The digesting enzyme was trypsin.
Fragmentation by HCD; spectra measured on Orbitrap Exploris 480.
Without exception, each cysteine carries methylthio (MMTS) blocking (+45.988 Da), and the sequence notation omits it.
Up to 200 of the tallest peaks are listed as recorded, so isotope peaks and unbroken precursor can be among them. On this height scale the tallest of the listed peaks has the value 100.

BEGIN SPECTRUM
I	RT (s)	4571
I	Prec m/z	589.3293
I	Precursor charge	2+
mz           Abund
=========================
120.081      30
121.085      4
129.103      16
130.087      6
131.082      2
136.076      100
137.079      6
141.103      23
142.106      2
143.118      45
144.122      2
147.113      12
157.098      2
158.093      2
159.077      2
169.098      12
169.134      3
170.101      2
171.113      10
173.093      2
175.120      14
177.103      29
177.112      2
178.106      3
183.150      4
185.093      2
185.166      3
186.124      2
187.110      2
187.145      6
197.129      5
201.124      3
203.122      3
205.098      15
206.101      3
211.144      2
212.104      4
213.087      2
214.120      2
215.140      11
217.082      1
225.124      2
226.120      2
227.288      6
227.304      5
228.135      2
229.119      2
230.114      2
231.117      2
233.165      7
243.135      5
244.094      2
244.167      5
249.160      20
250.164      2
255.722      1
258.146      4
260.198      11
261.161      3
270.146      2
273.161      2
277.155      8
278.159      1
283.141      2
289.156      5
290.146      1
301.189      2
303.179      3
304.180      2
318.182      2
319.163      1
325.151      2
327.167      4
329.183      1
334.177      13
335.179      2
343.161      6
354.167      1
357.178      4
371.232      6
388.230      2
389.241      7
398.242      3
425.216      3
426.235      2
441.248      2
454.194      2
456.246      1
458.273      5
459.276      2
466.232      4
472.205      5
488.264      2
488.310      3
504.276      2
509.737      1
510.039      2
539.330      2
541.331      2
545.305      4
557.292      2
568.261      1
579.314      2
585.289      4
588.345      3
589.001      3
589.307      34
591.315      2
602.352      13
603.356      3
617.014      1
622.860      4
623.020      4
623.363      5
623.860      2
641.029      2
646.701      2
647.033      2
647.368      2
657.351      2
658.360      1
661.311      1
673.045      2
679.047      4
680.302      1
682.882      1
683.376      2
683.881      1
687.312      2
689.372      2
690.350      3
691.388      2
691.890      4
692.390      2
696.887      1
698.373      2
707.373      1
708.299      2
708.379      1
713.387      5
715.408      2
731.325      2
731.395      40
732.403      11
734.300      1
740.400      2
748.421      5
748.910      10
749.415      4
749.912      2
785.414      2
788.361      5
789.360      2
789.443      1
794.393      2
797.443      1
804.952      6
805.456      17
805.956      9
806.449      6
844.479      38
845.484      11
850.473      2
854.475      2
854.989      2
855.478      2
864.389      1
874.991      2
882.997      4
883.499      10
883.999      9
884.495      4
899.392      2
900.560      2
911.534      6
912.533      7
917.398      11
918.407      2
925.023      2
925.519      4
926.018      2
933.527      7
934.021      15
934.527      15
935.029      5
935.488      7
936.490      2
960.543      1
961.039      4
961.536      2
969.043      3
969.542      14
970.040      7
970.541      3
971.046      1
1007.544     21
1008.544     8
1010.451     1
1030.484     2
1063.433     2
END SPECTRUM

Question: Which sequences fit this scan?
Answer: GLYLENVEIK
Confidence: 99%

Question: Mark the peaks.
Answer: 136.076 -> immonium Y | 143.118 -> a2 | 731.395 -> y6 | 844.479 -> y7 | 1007.544 -> y8 | 129.103 -> y1-H2O | 602.352 -> y5 | 334.177 -> b3 | 147.113 -> y1 | 732.403 -> y6 isotope | 260.198 -> y2 | 845.484 -> y7 isotope | 171.113 -> b2 | 1008.544 -> y8 isotope | 389.241 -> y3 | 130.087 -> y1-NH3 | 343.161 -> int(ENV) | 371.232 -> y3-H2O | 137.079 -> immonium Y isotope | 472.205 -> int(ENVE) | 713.387 -> y6-H2O | 357.178 -> int(LEN) | 690.350 -> b6 | 488.310 -> y4 | 603.356 -> y5 isotope | 144.122 -> a2 isotope | 335.179 -> b3 isotope | 325.151 -> int(ENV-H2O) | 504.276 -> y8^2 | 456.246 -> int(LENV)